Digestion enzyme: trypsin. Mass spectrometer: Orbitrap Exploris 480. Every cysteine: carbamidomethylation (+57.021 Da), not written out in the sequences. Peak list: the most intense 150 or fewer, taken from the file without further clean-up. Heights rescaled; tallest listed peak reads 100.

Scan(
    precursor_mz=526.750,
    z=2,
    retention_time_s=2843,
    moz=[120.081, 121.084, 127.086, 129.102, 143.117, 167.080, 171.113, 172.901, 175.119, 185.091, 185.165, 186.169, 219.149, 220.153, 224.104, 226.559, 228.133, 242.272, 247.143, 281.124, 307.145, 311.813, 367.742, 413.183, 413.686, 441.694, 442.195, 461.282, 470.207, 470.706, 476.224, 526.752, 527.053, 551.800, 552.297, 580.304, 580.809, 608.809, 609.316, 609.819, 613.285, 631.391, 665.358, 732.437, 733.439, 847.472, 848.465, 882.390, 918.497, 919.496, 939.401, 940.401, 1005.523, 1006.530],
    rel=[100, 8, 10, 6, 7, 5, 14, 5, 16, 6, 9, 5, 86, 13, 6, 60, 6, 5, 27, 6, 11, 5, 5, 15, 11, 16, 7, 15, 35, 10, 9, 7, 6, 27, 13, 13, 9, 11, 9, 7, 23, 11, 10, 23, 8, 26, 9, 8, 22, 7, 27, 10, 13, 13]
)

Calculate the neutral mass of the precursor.
1051.485 Da, obtained as 2 × (m/z − 1.00728).

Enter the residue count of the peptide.
Number of residues: 9.

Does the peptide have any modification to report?
No, nothing to report.

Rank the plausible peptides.
* IGGPDHWDR: very high

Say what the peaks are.
175.119 is y1 | 476.224 is y3 | 613.285 is y4 | 307.145 is y4^2+ | 413.183 is y6^2+ | 882.390 is y7 | 441.694 is y7^2+ | 939.401 is y8 | 470.207 is y8^2+ | 171.113 is b2 | 228.133 is b3 | 143.117 is a2 | 526.752 is p^2+ | 413.686 is y6^2+ 13C | 442.195 is y7^2+ 13C | 470.706 is y8^2+ 13C | 940.401 is y8 13C

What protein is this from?
Peptidase S8 (ENU12_08075, A0A7V4FJL7, Fervidobacterium pennivorans), residues 539 to 547 (shared; other genes: 3).

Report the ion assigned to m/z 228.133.
The peak at m/z 228.133 comes from b3, that is, the first 3 residues (IGG), charge 1+.

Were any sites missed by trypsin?
Missed sites: 0.

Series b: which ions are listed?
b2 and b3.